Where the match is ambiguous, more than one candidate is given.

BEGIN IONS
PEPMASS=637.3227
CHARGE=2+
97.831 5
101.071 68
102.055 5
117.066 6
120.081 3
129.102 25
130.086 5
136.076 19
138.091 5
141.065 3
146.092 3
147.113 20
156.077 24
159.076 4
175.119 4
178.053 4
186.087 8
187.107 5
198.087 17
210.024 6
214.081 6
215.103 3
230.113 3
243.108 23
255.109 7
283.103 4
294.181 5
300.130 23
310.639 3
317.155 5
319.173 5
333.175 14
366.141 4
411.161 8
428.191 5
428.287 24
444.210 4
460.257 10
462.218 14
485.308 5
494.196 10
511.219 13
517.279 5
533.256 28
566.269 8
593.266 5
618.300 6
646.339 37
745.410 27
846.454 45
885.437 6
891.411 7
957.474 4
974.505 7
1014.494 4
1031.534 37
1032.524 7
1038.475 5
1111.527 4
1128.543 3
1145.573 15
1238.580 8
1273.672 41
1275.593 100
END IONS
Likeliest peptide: (cam)-ANGQTVLAEGEK, 70%
Peak labels: y(1) at 147.11 | y(3) at 333.18 | y(4) at 462.22 | y(5) at 533.26 | y(6) at 646.34 | y(7) at 745.41 | y(8) at 846.45 | y(9) at 974.51 | y(10) at 1031.53 | y(11) at 1145.57 | b(2) at 243.11 | b(3) at 300.13 | b(4) at 428.19 | y(1)-H2O at 129.10 | y(1)-NH3 at 130.09 | y(4)-H2O at 444.21 | y(11)-NH3 at 1128.54 | b(3)-NH3 at 283.10 | b(4)-NH3 at 411.16 | a(1) at 101.07 | int. GQ at 186.09 | int. QT at 230.11 | E immonium at 102.06

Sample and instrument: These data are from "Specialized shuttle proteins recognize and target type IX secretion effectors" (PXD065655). Sample organism: Flavobacterium johnsoniae. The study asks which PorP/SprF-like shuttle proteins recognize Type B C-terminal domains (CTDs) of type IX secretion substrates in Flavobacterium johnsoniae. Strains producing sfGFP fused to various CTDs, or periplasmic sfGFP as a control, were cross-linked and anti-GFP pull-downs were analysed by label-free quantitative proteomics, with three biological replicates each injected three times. The sample: strain: CJ1827 (streptomycin-resistant derivative of ATCC 17061); material: cell lysate; medium: Casitone Yeast Extract (CYE); extract: anti-GFP co-immunoprecipitation after DSSO cross-linking. Proteolysis: trypsin. Data acquired on Q Exactive Plus. Charge deconvolution was applied to those fragments whose charge was readable.